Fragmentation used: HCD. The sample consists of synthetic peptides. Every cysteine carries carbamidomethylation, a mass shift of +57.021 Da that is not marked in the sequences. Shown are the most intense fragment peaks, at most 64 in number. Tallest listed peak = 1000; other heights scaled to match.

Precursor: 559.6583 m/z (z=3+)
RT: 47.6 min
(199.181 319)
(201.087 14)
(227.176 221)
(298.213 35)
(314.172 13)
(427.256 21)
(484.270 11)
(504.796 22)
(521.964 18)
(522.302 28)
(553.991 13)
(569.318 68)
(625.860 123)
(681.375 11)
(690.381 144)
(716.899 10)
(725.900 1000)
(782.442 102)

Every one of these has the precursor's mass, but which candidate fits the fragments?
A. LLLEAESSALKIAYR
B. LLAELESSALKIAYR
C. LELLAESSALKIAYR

LLAELESSALKIAYR, candidate B. For the b and y ions, the match counts are 6 for A, 10 for B and 4 for C.

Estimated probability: 99%
Interpreted peaks:
199.181  a2
201.087  AE internal
227.176  b2
298.213  b3
314.172  LAE internal
427.256  b4
484.270  y13^3
504.796  y9^2
521.964  y14^3
522.302  y4
569.318  y10^2
625.860  y11^2
681.375  y12-18^2
690.381  y12^2
716.899  y13-18^2
725.900  y13^2
782.442  y14^2